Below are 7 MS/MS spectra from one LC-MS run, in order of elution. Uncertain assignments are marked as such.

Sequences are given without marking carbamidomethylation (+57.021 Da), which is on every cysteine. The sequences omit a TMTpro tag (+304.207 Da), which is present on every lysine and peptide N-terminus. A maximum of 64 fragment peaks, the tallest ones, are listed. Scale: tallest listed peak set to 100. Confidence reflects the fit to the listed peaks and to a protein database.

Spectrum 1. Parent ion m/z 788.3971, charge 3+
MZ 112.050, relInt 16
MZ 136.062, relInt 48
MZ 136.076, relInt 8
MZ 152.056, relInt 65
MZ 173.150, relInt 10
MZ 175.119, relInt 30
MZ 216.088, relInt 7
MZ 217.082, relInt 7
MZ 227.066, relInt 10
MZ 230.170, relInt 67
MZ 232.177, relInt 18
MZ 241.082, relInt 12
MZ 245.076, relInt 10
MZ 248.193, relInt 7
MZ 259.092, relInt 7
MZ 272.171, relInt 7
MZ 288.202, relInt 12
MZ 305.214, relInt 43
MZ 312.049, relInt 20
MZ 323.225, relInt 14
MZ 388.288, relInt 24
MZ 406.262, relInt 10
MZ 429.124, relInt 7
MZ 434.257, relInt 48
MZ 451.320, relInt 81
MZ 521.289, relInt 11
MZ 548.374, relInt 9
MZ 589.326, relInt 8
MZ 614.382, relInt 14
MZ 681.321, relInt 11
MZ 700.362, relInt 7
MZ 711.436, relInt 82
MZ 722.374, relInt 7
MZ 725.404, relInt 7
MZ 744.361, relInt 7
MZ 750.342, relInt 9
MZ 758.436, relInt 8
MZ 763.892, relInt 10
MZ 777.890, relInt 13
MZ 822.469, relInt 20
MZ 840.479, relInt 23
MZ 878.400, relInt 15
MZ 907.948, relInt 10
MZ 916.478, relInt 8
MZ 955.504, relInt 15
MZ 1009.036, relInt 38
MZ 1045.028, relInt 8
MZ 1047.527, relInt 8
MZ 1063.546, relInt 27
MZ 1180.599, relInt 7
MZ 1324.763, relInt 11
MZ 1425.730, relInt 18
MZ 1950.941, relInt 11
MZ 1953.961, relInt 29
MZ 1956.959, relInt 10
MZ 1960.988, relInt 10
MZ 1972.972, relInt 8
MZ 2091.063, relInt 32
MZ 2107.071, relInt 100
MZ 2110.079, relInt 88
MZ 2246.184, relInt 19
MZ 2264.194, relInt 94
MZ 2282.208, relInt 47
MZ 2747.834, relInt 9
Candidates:
1. ESCS(ph)QKDEPYK (prob. 99%)
Formula: C80[13C]21H163N18[15N]6O35PS
Mass error: -0.1 ppm
Intensity explained: 31%
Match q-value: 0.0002
Precursor neutral mass: 2362.169 Da
Labelled peaks: 136.076 -> imm Y | 305.214 -> tag ion | 406.262 -> a1 | 434.257 -> b1 | 451.320 -> y1 | 521.289 -> b2 | 614.382 -> y2 | 681.321 -> b3 | 711.436 -> y3 | 750.342 -> b4-H3PO4 | 758.436 -> y7++ | 777.890 -> b8-H3PO4++ | 822.469 -> y4-H2O | 840.479 -> y4 | 878.400 -> b5-H3PO4 | 907.948 -> b10-H3PO4++ | 916.478 -> y10-H3PO4++ | 955.504 -> y5 | 1425.730 -> b7-H3PO4

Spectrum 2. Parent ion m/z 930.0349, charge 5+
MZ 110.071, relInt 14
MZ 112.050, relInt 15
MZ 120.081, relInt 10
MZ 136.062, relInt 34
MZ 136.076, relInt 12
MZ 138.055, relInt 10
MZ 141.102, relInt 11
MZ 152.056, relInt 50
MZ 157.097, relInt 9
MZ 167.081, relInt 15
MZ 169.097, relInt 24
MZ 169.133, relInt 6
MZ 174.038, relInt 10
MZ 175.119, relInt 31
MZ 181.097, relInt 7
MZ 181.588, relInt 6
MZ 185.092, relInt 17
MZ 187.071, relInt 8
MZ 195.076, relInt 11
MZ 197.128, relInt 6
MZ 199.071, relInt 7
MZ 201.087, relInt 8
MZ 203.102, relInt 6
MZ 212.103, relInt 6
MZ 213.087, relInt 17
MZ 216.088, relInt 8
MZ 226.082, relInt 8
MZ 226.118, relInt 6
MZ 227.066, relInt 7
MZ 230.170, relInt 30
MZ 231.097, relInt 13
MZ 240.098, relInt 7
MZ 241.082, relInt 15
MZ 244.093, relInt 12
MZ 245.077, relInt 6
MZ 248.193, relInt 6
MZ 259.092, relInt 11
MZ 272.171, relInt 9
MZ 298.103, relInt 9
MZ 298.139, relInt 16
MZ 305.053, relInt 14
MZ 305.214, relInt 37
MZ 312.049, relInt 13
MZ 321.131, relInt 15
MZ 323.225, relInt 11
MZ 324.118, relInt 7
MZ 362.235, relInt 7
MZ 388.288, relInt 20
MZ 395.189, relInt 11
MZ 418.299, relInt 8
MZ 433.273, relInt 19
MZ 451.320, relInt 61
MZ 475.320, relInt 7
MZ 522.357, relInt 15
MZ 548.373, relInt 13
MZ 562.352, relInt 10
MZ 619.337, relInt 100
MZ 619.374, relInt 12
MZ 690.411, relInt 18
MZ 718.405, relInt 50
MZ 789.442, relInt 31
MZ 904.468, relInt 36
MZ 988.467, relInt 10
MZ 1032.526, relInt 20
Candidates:
1. QADVADQQT(ph)TELPAENGETENQS(ph)PASEEEKEAK (prob. 20%)
2. QADVADQQTT(ph)ELPAENGETENQS(ph)PASEEEKEAK (prob. 20%)
3. QADVADQQTTELPAENGET(ph)ENQS(ph)PASEEEKEAK (prob. 10%)
4. QADVADQQTTELPAENGETENQS(ph)PAS(ph)EEEKEAK (prob. 10%)
The fragments leave the site open.
Precursor neutral mass: 4645.138 Da
Labelled peaks (first sequence): 298.139 -> internal PAE | 305.214 -> tag ion | 433.273 -> b1 | 451.320 -> y1 | 522.357 -> y2 | 619.337 -> b3 | 690.411 -> a4 | 718.405 -> b4 | 789.442 -> b5 | 904.468 -> b6 | 1032.526 -> b7

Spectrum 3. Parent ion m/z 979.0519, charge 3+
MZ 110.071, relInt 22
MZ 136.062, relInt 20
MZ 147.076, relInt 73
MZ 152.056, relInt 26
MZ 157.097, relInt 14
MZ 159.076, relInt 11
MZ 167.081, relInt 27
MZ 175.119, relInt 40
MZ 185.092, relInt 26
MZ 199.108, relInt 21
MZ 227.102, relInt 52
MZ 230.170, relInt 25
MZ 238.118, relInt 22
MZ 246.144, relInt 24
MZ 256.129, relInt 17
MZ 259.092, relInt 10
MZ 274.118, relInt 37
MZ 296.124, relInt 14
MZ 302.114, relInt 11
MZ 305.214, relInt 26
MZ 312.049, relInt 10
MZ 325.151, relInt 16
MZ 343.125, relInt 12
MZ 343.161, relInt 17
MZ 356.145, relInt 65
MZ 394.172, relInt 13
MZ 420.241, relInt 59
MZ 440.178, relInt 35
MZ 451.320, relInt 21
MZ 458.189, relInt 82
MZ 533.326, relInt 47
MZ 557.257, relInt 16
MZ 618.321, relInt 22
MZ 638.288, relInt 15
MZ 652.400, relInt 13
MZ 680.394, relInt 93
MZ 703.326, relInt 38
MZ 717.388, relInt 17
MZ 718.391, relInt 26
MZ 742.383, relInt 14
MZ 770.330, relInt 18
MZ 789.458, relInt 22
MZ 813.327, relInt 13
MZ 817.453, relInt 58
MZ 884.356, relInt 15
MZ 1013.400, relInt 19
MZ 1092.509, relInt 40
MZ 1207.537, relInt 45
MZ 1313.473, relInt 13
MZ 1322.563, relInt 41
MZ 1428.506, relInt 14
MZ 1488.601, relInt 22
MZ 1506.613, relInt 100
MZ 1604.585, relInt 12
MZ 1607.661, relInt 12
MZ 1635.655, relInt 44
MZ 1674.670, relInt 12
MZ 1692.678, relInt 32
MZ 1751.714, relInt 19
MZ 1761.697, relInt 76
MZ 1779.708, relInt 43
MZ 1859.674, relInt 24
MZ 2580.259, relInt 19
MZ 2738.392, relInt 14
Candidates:
1. DIFHCDDDS(ph)DEGSPEEPSASDVQ (prob. 60%)
2. DIFHCDDDSDEGS(ph)PEEPSASDVQ (prob. 35%)
The fragments leave the site open.
Precursor neutral mass: 2934.134 Da
Labelled peaks (first sequence): 110.071 -> imm H | 147.076 -> y1 | 157.097 -> internal SP-CO | 159.076 -> internal SA | 167.081 -> internal SP-H2O | 185.092 -> internal SP | 199.108 -> internal PE-CO | 227.102 -> internal PE | 238.118 -> internal PSA-H2O | 246.144 -> y2 | 256.129 -> internal PSA | 259.092 -> internal EE | 305.214 -> tag ion | 343.161 -> y3-H2O | 356.145 -> internal PEE | 420.241 -> b1 | 458.189 -> internal PSASD | 533.326 -> b2 | 557.257 -> internal PSASDV | 652.400 -> a3 | 680.394 -> b3 | 703.326 -> y7 | 789.458 -> a4 | 817.453 -> b4 | 1092.509 -> b6 | 1207.537 -> b7 | 1322.563 -> b8 | 1506.613 -> b10-H3PO4 | 1604.585 -> b10 | 1635.655 -> b11-H3PO4 | 1692.678 -> b12-H3PO4 | 1779.708 -> b13-H3PO4 | 1859.674 -> b13-H2O

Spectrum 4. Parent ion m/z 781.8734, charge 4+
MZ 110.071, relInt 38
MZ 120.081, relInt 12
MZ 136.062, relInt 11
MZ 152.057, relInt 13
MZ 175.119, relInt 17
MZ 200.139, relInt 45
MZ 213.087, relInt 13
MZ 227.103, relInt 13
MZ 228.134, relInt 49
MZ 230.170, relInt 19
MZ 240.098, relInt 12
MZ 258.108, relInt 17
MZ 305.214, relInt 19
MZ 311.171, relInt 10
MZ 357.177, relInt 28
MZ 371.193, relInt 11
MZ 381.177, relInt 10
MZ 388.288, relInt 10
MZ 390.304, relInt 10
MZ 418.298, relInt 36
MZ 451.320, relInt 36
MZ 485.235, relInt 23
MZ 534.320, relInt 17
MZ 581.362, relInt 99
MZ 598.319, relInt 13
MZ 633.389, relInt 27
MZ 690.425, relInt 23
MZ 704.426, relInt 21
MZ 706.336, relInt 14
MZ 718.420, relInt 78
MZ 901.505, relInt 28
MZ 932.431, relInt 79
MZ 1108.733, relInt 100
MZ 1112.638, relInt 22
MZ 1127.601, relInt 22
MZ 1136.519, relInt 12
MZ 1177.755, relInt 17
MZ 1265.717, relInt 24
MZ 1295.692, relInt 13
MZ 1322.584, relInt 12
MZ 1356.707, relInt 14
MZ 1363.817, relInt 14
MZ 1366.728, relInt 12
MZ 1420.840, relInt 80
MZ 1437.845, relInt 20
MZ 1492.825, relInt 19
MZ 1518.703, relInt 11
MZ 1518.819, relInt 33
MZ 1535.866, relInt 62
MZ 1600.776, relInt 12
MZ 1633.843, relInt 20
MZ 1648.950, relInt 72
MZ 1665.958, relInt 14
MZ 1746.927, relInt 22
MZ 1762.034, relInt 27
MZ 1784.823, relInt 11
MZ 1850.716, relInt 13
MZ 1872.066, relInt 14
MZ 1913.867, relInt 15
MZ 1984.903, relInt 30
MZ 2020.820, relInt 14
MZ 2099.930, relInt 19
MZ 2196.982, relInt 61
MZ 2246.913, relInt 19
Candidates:
1. ASAVAQS(ph)PEPAAAAPVGEGFPETTEAER (prob. 90%)
Formula: C125[13C]7H208N33[15N]2O50P
Mass error: -2.5 ppm
Intensity explained: 19%
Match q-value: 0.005
Precursor neutral mass: 3123.464 Da
Labelled peaks: 120.081 -> imm F | 175.119 -> y1 | 305.214 -> tag ion | 534.320 -> b3 | 633.389 -> b4 | 704.426 -> b5 | 706.336 -> y6 | 901.505 -> b7-H3PO4 | 932.431 -> y8 | 1127.601 -> b9-H3PO4 | 1136.519 -> y10 | 1295.692 -> b11-H3PO4 | 1322.584 -> y12 | 1366.728 -> b12-H3PO4 | 1518.703 -> y14

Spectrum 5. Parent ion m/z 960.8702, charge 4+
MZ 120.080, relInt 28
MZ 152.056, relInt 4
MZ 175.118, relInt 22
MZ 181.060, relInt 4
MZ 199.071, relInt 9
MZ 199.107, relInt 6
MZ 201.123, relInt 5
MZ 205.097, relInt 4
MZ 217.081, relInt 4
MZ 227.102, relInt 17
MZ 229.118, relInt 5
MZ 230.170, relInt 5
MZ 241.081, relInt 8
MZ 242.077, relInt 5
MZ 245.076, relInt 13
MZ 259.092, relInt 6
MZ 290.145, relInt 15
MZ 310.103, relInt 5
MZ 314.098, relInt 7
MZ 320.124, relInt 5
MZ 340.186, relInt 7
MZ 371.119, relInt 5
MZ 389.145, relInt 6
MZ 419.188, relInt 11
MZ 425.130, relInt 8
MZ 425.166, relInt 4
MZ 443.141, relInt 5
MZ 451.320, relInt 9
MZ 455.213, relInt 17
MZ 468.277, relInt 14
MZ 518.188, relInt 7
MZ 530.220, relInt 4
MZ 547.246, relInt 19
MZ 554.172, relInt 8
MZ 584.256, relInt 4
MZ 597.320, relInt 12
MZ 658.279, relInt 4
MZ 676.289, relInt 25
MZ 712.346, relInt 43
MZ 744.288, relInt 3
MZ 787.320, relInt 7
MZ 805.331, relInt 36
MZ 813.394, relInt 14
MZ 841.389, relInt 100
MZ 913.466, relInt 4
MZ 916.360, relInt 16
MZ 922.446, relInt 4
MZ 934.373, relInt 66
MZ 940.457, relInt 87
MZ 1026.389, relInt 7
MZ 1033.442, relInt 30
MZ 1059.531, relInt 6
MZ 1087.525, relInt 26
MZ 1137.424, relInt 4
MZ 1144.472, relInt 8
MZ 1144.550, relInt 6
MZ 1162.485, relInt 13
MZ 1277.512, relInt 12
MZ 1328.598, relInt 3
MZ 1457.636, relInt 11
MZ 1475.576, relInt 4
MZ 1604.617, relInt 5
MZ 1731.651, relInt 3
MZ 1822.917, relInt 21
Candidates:
1. YEDEVFGDS(ph)EPELDEES(ph)EDEVEEEQEDR (prob. 99%)
Formula: C146[13C]7H225N33[15N]2O76P2
Mass error: +1.3 ppm
Intensity explained: 85%
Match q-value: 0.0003
Precursor neutral mass: 3839.452 Da
Labelled peaks: 120.080 -> imm F | 175.118 -> y1 | 199.107 -> internal EP-CO | 201.123 -> internal EV-CO | 205.097 -> internal FG | 217.081 -> internal ED-CO | 227.102 -> internal EP | 229.118 -> internal EV | 241.081 -> internal EE-H2O | 245.076 -> internal ED | 259.092 -> internal EE | 290.145 -> y2 | 320.124 -> internal FGD | 340.186 -> internal PEL | 419.188 -> y3 | 455.213 -> internal PELD | 468.277 -> b1 | 530.220 -> y4-NH3 | 547.246 -> y4 | 584.256 -> internal PELDE | 597.320 -> b2 | 658.279 -> y5-H2O | 676.289 -> y5 | 712.346 -> b3 | 787.320 -> y6-H2O | 805.331 -> y6 | 813.394 -> a4 | 841.389 -> b4 | 916.360 -> y7-H2O | 922.446 -> b5-H2O | 934.373 -> y7 | 940.457 -> b5 | 1033.442 -> y8 | 1059.531 -> a6 | 1087.525 -> b6 | 1144.472 -> y9-H2O | 1144.550 -> b7 | 1162.485 -> y9 | 1277.512 -> y10 | 1328.598 -> b9-H3PO4 | 1457.636 -> b10-H3PO4 | 1475.576 -> y12-H3PO4 | 1604.617 -> y13-H3PO4

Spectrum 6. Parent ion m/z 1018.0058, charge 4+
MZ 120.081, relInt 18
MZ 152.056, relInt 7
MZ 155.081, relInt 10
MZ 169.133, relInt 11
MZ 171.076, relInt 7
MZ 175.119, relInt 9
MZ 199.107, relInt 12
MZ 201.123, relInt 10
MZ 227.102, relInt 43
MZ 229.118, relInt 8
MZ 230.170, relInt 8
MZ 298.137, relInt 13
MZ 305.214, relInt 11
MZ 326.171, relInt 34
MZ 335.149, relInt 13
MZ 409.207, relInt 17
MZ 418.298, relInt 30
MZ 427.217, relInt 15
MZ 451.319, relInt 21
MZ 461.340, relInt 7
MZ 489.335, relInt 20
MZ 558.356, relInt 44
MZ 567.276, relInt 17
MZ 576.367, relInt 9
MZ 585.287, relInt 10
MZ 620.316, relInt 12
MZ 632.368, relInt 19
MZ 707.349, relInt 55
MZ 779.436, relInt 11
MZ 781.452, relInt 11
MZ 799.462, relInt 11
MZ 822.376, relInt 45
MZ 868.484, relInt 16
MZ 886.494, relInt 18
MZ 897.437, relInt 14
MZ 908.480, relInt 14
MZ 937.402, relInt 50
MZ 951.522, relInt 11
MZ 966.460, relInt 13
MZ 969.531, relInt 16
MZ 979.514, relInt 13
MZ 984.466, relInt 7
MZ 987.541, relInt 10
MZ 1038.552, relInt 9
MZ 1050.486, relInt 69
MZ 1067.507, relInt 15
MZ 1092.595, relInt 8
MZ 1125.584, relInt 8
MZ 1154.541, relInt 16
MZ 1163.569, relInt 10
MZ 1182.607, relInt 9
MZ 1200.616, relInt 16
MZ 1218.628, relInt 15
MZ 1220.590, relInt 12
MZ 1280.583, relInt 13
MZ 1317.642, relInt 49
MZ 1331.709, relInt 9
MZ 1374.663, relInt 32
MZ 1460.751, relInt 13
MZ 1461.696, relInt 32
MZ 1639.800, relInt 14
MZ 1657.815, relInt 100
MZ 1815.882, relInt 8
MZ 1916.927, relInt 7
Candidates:
1. LAS(ph)PSGSTSSGLEVVAPEVTSAPVSGPGILDDSATICR (prob. 75%)
2. LASPS(ph)GSTSSGLEVVAPEVTSAPVSGPGILDDSATICR (prob. 25%)
The fragments leave the site open.
Precursor neutral mass: 4067.994 Da
Labelled peaks (first sequence): 155.081 -> internal GP | 175.119 -> y1 | 199.107 -> internal PE-CO | 201.123 -> internal VT | 227.102 -> internal PE | 229.118 -> internal EV | 298.137 -> internal APE | 305.214 -> tag ion | 326.171 -> internal PEV | 335.149 -> y2 | 418.298 -> b1 | 427.217 -> internal PEVT | 461.340 -> a2 | 489.335 -> b2 | 558.356 -> b3-H3PO4 | 585.287 -> internal PEVTSA | 620.316 -> y5 | 707.349 -> y6 | 799.462 -> b6-H3PO4 | 822.376 -> y7 | 886.494 -> b7-H3PO4 | 897.437 -> b6 | 937.402 -> y8 | 966.460 -> b7-H2O | 984.466 -> b7 | 987.541 -> b8-H3PO4 | 1050.486 -> y9 | 1067.507 -> b8-H2O | 1154.541 -> b9-H2O | 1163.569 -> y10 | 1218.628 -> b11-H3PO4 | 1220.590 -> y11 | 1317.642 -> y12 | 1331.709 -> b12-H3PO4 | 1374.663 -> y13 | 1460.751 -> b13-H3PO4 | 1461.696 -> y14 | 1639.800 -> b14-H2O | 1815.882 -> y18 | 1916.927 -> y19

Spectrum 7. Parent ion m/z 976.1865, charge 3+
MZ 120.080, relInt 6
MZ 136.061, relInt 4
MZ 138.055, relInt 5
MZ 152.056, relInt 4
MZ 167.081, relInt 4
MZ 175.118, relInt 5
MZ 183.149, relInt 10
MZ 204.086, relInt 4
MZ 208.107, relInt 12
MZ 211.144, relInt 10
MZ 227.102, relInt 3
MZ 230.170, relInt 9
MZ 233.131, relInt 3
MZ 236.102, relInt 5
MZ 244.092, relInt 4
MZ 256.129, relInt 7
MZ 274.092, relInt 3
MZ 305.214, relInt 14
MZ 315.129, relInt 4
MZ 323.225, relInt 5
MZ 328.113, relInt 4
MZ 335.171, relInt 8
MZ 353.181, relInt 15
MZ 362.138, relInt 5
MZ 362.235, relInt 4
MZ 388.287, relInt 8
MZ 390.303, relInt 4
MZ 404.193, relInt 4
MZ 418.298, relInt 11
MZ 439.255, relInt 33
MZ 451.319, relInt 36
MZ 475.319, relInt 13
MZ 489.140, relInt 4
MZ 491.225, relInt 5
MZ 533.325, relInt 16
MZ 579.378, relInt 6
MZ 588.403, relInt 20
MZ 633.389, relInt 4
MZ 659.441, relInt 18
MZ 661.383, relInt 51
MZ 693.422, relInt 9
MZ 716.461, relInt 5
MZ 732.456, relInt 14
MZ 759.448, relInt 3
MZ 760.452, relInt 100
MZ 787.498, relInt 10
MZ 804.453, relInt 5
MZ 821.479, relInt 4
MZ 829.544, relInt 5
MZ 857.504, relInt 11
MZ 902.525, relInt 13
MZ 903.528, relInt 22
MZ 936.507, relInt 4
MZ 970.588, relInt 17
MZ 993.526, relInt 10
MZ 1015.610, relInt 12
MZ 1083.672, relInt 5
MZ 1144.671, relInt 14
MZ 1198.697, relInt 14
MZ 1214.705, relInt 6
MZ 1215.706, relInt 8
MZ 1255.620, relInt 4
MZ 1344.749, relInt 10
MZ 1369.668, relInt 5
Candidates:
1. IDQVPIIDVM(ox)INDFGDQNQK (prob. 99%)
Formula: C116[13C]14H210N28[15N]4O41S
Mass error: -0.9 ppm
Intensity explained: 59%
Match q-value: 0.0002
Precursor neutral mass: 2925.538 Da
Labelled peaks: 120.080 -> imm F | 183.149 -> internal PI-CO | 211.144 -> internal PI | 244.092 -> internal DQ | 305.214 -> tag ion | 362.138 -> internal DVM(ox) | 390.303 -> a1 | 418.298 -> b1 | 439.255 -> internal PIID | 451.319 -> y1 | 533.325 -> b2 | 579.378 -> y2 | 633.389 -> a3 | 661.383 -> b3 | 693.422 -> y3 | 732.456 -> a4 | 760.452 -> b4 | 804.453 -> y4-NH3 | 821.479 -> y4 | 857.504 -> b5 | 936.507 -> y5 | 970.588 -> b6 | 993.526 -> y6 | 1083.672 -> b7 | 1198.697 -> b8 | 1255.620 -> y8 | 1369.668 -> y9

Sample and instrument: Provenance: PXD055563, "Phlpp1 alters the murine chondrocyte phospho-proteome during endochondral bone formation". The sample under study is from Mus musculus. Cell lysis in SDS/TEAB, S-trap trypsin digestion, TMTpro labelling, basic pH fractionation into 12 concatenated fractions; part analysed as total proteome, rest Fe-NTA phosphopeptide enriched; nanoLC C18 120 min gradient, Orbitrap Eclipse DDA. Sample conditions: material: chondrocytes; extract: phosphopeptide enriched (Fe-NTA); fraction: 06. Protein cleavage by trypsin.